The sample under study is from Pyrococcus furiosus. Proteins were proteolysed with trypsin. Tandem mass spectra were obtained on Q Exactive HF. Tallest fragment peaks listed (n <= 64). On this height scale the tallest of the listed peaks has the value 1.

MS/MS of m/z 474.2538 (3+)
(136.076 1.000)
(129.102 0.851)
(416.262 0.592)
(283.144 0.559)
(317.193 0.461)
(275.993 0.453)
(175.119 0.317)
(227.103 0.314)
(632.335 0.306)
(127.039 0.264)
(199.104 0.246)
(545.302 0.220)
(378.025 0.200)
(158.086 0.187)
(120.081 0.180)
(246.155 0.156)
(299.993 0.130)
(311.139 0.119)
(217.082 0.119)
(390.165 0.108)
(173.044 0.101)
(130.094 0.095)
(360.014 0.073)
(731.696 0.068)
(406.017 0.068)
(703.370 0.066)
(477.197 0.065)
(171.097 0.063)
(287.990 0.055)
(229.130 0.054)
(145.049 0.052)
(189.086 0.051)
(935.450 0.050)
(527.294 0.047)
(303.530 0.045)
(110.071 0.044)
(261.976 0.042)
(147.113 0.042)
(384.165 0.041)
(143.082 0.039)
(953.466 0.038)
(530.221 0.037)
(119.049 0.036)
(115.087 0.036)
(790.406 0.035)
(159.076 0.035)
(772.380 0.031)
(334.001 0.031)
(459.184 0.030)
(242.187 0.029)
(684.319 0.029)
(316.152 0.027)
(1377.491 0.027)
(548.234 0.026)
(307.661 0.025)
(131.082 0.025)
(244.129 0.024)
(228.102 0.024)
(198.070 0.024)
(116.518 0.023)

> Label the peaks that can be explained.
115.087,int(AA-CO)
131.082,int(SA-CO)
136.076,Imm-Y
143.082,int(AA)
159.076,int(SA)
175.119,y1
189.086,int(SE-CO)
217.082,int(SE)
227.103,int(PE)
229.130,y2-NH3
242.187,b2
246.155,y2
307.661,b5-NH3 2+
316.152,int(SEV)
317.193,y3
390.165,int(PEY)
416.262,y4
477.197,int(PEYS)
527.294,y5-H2O
545.302,y5
548.234,int(PEYSA)
632.335,y6
703.370,y7
772.380,b7-NH3
790.406,y8
935.450,y9-H2O
953.466,y9

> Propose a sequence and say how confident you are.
{"LKPEYSASEVAAR": 0.99}

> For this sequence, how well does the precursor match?
The error is +2.7 ppm, given a calculated m/z of 474.2525.

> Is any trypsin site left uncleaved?
The peptide contains none.

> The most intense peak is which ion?
The signal at m/z 136.076 is annotated Imm-Y: the immonium ion of tyrosine.

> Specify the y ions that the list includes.
y1, y2, y3, y4, y5, y6, y7, y8 and y9.